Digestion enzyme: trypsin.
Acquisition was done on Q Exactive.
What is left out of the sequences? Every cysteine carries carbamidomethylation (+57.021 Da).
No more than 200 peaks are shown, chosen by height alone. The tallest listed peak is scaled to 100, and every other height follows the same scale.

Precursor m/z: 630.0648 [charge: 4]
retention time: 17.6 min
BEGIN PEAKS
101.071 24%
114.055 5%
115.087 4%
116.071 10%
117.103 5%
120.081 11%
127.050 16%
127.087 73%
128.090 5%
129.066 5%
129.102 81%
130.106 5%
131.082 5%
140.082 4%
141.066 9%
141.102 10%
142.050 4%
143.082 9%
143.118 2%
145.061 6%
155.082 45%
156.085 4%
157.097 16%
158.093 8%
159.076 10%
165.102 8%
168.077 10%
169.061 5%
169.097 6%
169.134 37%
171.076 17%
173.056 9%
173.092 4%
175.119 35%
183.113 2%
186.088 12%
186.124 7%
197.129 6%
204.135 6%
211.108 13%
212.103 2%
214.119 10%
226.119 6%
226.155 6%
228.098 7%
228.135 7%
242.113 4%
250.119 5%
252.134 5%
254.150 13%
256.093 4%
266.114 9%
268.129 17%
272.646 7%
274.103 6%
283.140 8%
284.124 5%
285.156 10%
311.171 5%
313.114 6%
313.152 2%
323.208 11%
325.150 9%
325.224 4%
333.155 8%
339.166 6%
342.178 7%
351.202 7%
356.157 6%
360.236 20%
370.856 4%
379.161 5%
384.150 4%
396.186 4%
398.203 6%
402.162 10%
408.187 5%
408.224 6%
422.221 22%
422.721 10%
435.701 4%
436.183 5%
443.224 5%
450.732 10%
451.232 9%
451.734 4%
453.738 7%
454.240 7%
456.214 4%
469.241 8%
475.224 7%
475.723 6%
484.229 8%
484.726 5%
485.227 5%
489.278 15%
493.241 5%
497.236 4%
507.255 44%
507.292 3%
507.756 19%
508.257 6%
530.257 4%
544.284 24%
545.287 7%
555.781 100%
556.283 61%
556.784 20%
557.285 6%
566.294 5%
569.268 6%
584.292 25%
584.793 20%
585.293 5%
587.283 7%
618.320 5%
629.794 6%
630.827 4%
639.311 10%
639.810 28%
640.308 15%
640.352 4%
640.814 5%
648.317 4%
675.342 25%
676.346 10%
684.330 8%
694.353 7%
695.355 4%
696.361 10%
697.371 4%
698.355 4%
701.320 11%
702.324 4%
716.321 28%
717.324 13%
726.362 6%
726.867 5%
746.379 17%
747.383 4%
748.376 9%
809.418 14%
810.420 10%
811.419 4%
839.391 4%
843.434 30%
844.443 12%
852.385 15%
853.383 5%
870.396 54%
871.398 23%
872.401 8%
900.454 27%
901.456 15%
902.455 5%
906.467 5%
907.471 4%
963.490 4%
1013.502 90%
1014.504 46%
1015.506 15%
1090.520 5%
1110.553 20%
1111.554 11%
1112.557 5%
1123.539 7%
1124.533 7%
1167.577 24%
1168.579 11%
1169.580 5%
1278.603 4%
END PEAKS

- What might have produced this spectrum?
  GDTGAKGEPGPVGVQGPP(ox)GPAGEEGKR
Confidence: 90%
Lower-ranked matches: none

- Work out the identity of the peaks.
  101.07	immonium Q
127.09	int PG-CO
128.09	int PG-CO 13C
129.07	int GA
129.10	int VG-CO
130.11	int VG-CO 13C
131.08	int TG-CO
141.07	int TG-H2O
141.10	int PA-CO
143.08	int P(ox)G-CO
145.06	a2
155.08	int PG
156.09	int PG 13C
157.10	int VG
158.09	y1-NH3
159.08	int TG
169.10	int PA
169.13	int PV-CO
171.08	int P(ox)G
173.06	b2
175.12	y1
183.11	int PP(ox)-CO
186.09	int QG
186.12	int KG
197.13	int PV
211.11	int PP(ox)
226.12	int GPA
228.14	int VQ
252.13	int PGP
254.15	int GPV
256.09	b3-H2O
266.11	int GEP-H2O
268.13	int GPP(ox)
274.10	b3
283.14	int QGP
284.12	int GEP
285.16	int GVQ
311.17	int GPVG
313.11	b4-H2O
325.15	int GPP(ox)G
339.17	int P(ox)GPA
342.18	int GVQG
351.20	int PGPV
360.24	y3
370.86	y11^3+
384.15	b5-H2O
396.19	int QGPP(ox)
402.16	b5
408.22	int PGPVG
422.22	y8^2+
422.72	y8^2+ 13C
435.70	b10^2+
450.73	y9^2+
451.23	y9^2+ 13C
451.73	y9^2+ 13C2
475.22	b11-H2O^2+
475.72	b11-H2O^2+ 13C
484.23	b11^2+
484.73	b11^2+ 13C
485.23	b11^2+ 13C2
489.28	y4
493.24	int PP(ox)GPAG
507.26	y10^2+
507.29	int PGPVGV
507.76	y10^2+ 13C
508.26	y10^2+ 13C2
530.26	b6
555.78	y11^2+
556.28	y11^2+ 13C
556.78	y11^2+ 13C2
557.29	y11^2+ 13C3
569.27	b7-H2O
584.29	y12^2+
584.79	y12^2+ 13C
585.29	y12^2+ 13C2
587.28	b7
618.32	y5
639.31	y13-H2O^2+
639.81	y13-NH3^2+
640.31	y13-NH3^2+ 13C
640.81	y13-NH3^2+ 13C2
648.32	y13^2+
675.34	y6
676.35	y6 13C
716.32	b8
717.32	b8 13C
726.36	y15^2+
726.87	y15^2+ 13C
746.38	y7
747.38	y7 13C
843.43	y8
844.44	y8 13C
852.39	b10-H2O
853.38	b10-H2O 13C
870.40	b10
871.40	b10 13C
872.40	b10 13C2
900.45	y9
901.46	y9 13C
902.46	y9 13C2
1013.50	y10
1014.50	y10 13C
1015.51	y10 13C2
1110.55	y11
1111.55	y11 13C
1112.56	y11 13C2
1123.54	b13
1124.53	b13 13C
1167.58	y12
1168.58	y12 13C
1169.58	y12 13C2
1278.60	y13-NH3